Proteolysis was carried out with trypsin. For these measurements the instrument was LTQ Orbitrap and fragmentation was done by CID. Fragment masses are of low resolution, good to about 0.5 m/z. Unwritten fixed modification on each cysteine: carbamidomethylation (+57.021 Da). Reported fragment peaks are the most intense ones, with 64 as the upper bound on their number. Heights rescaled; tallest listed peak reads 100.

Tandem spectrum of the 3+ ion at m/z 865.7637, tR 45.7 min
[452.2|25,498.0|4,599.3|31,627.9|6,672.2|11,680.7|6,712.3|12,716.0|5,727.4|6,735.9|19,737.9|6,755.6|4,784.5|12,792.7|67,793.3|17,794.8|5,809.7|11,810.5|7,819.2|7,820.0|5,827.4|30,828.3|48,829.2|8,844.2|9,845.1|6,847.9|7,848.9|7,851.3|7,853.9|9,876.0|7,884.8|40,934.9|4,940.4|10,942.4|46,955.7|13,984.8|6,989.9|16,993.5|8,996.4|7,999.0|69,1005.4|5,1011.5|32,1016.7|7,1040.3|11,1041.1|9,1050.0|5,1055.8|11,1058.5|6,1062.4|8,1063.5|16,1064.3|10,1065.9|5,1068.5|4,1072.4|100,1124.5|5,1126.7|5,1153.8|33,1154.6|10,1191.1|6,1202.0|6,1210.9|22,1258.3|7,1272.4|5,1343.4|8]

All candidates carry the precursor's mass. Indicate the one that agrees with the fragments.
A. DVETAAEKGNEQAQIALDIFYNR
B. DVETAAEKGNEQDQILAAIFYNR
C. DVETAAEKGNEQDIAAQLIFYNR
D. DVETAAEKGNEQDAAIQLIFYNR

Option A. Match counts for b and y ions: 27 for A, 18 for B, 18 for C and 18 for D.

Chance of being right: 99%
Fragment assignments: {"y(3)": 452.2, "y(4)": 599.3, "b(13)^2": 672.2, "y(5)": 712.3, "b(15)^2": 792.7, "y(6)": 827.4, "b(16)^2": 828.3, "b(8)": 844.2, "b(8) iso1": 845.1, "y(14)^2": 847.9, "b(17)^2": 884.8, "y(7) or y(16)^2": 940.4, "b(18)^2": 942.4, "b(19)-H2O^2": 989.9, "y(8)-H2O": 993.5, "b(19)^2": 999.0, "y(8)": 1011.5, "y(18)^2": 1040.3, "b(20)-H2O^2": 1063.5, "b(20)^2": 1072.4, "y(9)": 1124.5, "y(20)^2": 1126.7, "b(21)^2": 1153.8, "y(21)^2": 1191.1, "b(22)-H2O^2": 1202.0, "b(22)^2": 1210.9}